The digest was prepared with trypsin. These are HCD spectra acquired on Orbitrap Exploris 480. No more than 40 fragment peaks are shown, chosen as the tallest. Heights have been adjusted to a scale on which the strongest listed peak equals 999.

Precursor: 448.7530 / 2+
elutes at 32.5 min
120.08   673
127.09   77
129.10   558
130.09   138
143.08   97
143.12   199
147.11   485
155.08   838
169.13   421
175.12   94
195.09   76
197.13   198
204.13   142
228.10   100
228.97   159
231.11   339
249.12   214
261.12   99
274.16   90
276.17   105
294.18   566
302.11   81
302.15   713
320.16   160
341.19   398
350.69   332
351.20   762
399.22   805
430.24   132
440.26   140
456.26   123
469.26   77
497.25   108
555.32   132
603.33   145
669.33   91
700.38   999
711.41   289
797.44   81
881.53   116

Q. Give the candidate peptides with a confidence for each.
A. VPPYVHGK - very high, 99%

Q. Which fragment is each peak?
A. {"y6": 700.38, "y7(2+)": 399.22, "b3": 294.18, "y1-H2O": 129.10, "y1": 147.11, "a2": 169.13, "y3": 341.19, "y6(2+)": 350.69, "b2": 197.13, "y5": 603.33, "y2": 204.13, "y4": 440.26, "y1-NH3": 130.09, "int(PYVH)": 497.25, "b3-H2O": 276.17, "int(PY)": 261.12, "int(HG)": 195.09}

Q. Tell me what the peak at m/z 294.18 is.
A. The ion at m/z 294.18 is b3, corresponding to the first 3 residues (VPP), charge 1+.

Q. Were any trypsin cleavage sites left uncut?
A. No, none.